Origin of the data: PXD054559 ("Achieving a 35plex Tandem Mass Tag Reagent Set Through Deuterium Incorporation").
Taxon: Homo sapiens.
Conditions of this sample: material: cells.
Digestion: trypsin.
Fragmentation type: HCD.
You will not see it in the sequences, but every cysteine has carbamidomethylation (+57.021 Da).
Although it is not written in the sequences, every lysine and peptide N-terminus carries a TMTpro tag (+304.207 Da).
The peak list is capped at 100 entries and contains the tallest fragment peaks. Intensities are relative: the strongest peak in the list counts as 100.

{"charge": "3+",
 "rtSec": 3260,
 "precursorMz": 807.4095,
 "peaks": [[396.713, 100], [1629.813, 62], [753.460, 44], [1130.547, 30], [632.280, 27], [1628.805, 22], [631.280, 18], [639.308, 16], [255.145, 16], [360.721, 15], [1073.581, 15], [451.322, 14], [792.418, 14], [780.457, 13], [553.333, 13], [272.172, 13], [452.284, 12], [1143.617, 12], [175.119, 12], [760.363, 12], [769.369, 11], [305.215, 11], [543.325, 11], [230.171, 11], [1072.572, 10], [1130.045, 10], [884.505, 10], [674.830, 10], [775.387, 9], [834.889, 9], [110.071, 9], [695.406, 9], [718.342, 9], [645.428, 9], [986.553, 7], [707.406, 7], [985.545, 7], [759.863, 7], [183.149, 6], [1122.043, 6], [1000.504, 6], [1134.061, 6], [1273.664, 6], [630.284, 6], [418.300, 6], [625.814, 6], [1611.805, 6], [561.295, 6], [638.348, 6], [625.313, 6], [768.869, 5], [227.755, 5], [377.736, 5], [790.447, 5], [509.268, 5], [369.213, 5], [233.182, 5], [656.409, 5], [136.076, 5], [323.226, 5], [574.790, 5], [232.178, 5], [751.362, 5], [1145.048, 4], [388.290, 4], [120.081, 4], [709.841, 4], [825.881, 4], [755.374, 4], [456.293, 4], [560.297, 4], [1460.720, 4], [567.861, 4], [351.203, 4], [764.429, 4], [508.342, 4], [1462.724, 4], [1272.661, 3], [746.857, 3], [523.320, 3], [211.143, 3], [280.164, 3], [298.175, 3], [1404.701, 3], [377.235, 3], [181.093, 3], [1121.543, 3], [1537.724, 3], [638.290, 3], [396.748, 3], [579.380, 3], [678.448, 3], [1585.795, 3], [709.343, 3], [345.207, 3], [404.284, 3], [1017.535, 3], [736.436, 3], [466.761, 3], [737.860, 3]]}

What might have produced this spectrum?
SREDPAGMEASTMPISALPR (confidence 99%)

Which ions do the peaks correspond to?
m/z 396.713: b(4)^2
m/z 753.460: y(7)
m/z 1130.547: b(8)-H2O
m/z 1628.805: y(16)
m/z 639.308: b(9)^2
m/z 255.145: y(2)-NH3
m/z 792.418: b(4)
m/z 272.172: y(2)
m/z 1143.617: y(11)
m/z 175.119: y(1)
m/z 760.363: b(12)-NH3^2
m/z 305.215: whole tag
m/z 543.325: y(5)
m/z 1072.572: y(10)
m/z 884.505: y(8)
m/z 674.830: b(10)^2
m/z 775.387: b(4)-NH3
m/z 718.342: b(11)^2
m/z 986.553: y(9) 13C
m/z 985.545: y(9)
m/z 759.863: b(12)-H2O^2
m/z 183.149: internal-PI-CO
m/z 1000.504: b(7)-NH3
m/z 1611.805: y(16)-NH3
m/z 768.869: b(12)^2
m/z 509.268: b(7)^2
m/z 369.213: internal-PISA
m/z 656.409: y(6)
m/z 574.790: b(8)^2
m/z 709.841: b(11)-H2O^2 13C
m/z 825.881: b(13)-NH3^2
m/z 456.293: y(4)
m/z 1460.720: y(14)
m/z 1272.661: y(12)
m/z 211.143: internal-PI
m/z 280.164: internal-PIS-H2O
m/z 298.175: internal-PIS
m/z 377.235: y(7)^2
m/z 709.343: b(11)-H2O^2
m/z 1017.535: b(7)
m/z 736.436: y(7)-NH3

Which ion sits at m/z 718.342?
Peak m/z 718.342 -> b(11)^2: the first 11 residues (SREDPAGMEAS), charge 2+.

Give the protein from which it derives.
SH2 domain-containing protein 3A (SH2D3A, Q9BRG2), residues 158 to 177.

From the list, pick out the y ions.
y1, y2, y4, y5, y6, y7, y8, y9, y10, y11, y12, y14 and y16.